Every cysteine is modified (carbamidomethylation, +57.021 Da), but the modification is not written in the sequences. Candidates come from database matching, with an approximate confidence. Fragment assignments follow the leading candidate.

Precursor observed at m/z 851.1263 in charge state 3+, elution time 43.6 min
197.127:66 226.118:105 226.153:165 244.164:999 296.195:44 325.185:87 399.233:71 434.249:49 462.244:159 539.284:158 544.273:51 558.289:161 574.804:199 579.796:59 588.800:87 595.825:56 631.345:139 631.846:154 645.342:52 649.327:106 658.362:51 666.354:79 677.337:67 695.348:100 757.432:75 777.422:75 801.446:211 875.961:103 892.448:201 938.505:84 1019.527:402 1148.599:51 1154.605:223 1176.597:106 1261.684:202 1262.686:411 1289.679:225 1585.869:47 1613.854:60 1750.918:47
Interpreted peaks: int(PV) = 197.127, int(PQ) = 226.118, y(2)-H2O = 226.153, y(2) = 244.164, int(PVV) = 296.195, int(PQV) = 325.185, b(3) = 399.233, int(PQVH) = 462.244, b(10)-H2O 2+ = 544.273, int(PVVFD) = 558.289, y(10)-NH3 2+ = 574.804, b(11)-H2O 2+ = 579.796, b(11) 2+ = 588.800, y(11) 2+ = 631.846, b(12) 2+ = 645.342, b(5) = 649.327, int(PQVHPV) = 658.362, b(6) = 777.422, y(7) = 801.446, b(16) 2+ = 875.961, b(7) = 892.448, y(8) = 938.505, y(10)-NH3 = 1148.599, b(21) 2+ = 1154.605, b(11) = 1176.597, a(12) = 1261.684, y(11) = 1262.686, b(12) = 1289.679, y(15)-NH3 = 1585.869, b(15) = 1613.854, b(16) = 1750.918
Candidate: RIESYKDGGVAIPQVHPVVFDPK - 90%
PTMs: none
Elemental formula: C117H183N31O33
Calculated mass: 2550.3595 Da
Backbone bonds with an ion: 9 of 22
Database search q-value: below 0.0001
From protein: Carbonic anhydrase (ptca2, Q5W8G5)
Location: 217-239
Species: Phaeodactylum tricornutum
Residues the ladder does not order: R1-E3, S4-Y5, G8-A11, P13-V15, P17-D21, P22-K23

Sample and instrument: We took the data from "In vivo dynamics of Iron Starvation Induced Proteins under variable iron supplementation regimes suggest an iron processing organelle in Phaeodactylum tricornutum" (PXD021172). The sample is from Phaeodactylum tricornutum. Conditions of this sample: material: cells. Digestion enzyme: trypsin. Instrument | Q Exactive Plus.